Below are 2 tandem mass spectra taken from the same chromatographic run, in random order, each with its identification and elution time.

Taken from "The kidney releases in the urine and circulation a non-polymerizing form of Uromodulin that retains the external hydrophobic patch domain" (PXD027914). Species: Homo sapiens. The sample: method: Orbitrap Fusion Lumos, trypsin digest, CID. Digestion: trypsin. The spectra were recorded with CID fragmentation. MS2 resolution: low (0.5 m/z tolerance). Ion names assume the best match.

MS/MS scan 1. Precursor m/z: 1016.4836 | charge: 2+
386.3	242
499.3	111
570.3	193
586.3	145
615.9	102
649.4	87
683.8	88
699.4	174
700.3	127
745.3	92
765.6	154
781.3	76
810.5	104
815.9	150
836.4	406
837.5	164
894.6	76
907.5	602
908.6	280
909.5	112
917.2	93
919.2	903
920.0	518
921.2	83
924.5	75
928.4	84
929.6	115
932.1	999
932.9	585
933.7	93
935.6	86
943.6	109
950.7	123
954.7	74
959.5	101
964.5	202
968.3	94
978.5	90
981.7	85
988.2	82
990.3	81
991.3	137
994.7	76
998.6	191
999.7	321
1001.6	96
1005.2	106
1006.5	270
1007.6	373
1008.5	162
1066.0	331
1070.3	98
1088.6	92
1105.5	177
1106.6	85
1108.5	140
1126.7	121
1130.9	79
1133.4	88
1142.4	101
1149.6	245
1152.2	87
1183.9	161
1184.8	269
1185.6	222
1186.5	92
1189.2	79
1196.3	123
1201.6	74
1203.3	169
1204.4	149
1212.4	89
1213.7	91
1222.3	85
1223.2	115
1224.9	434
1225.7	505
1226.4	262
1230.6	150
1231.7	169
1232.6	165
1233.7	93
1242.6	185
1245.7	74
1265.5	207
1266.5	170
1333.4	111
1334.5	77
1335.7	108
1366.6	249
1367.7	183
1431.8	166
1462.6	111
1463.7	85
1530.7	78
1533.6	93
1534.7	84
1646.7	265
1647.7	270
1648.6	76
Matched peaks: 386.3 = y3, 499.3 = y4, 570.3 = y5, 699.4 = y6, 836.4 = y7, 907.5 = y8, 1006.5 = y9, 1105.5 = y10, 1265.5 = y11, 1366.6 = y12, 765.6 = y13^2, 815.9 = y14^2, 959.5 = y17^2, 1196.3 = b11, 1333.4 = b12, 1462.6 = b13, 1533.6 = b14, 1646.7 = b15, 1088.6 = y10-17, 649.4 = b6-17, 1108.5 = b10-17, 1007.6 = prec-18^2, 837.5 = y7 iso1, 908.6 = y8 iso1, 1106.6 = y10 iso1, 1266.5 = y11 iso1, 1334.5 = b12 iso1, 1367.7 = y12 iso1, 1463.7 = b13 iso1, 1534.7 = b14 iso1, 1647.7 = b15 iso1
First choice: NTGETYTC(+57.02)VVAHEALPNR - secure
Eluted at 124.3 min

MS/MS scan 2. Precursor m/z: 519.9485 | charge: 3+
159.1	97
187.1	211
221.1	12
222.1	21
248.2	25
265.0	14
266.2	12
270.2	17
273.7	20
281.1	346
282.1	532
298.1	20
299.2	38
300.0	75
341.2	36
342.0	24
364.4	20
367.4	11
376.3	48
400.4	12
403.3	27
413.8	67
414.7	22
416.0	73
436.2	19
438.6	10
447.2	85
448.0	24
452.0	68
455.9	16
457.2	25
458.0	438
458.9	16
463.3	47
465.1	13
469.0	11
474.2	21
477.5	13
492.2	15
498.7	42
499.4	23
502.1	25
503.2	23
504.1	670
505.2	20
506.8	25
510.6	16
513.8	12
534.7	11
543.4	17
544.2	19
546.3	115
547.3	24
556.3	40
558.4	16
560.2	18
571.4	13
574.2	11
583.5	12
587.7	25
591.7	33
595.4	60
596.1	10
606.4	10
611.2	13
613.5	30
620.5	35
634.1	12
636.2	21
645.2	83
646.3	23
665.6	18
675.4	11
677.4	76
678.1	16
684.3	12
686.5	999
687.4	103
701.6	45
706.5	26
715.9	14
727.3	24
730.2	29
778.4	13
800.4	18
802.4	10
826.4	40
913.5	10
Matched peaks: 248.2 = y2, 376.3 = y3, 447.2 = y4, 546.3 = y5, 645.2 = y6, 686.5 = y14^2, 187.1 = b2, 341.2 = b4, 457.2 = b10^2, 506.8 = b11^2, 706.5 = b15^2, 159.1 = a2, 448.0 = y4 iso1, 646.3 = y6 iso1
First choice: SVPGCEGVALVVAQTK - secure
Eluted at 78.3 min